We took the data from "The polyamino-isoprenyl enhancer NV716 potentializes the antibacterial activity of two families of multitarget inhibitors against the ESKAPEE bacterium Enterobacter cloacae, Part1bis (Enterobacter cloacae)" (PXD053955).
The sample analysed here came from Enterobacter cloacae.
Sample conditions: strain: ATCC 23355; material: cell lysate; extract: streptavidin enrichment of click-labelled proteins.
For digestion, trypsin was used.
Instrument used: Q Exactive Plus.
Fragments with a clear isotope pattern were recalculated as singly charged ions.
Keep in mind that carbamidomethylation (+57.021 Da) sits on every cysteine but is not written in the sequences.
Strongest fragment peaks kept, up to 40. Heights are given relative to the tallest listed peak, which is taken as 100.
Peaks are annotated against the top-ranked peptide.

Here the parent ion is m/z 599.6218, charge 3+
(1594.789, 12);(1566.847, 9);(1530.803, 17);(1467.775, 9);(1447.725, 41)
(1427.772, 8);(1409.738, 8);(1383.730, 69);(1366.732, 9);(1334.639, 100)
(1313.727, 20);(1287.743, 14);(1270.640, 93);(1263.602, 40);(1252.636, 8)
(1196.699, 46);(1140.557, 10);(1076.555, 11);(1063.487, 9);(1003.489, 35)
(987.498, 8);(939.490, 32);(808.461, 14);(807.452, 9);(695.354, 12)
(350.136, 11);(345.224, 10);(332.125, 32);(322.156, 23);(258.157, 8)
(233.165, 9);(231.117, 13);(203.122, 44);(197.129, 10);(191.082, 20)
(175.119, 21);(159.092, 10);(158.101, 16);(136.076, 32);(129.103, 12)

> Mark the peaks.
y1 +R 175.119 | y2 +M(ox) 322.156 | y8 1063.487 | y10 +SL 1263.602 | y11 +A 1334.639 | y12 +L 1447.725 | y13 +F 1594.789 | b3 +DSF 350.136 | y2-CH4SO 258.157 | y11-CH4SO 1270.640 | y12-CH4SO 1383.730 | y13-CH4SO 1530.803 | b3-H2O 332.125

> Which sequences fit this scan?
DSFLASLTEPEREM(ox)R
Posterior probability: 99%

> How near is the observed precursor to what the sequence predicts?
We calculate m/z 599.6210, so the error is +1.4 ppm.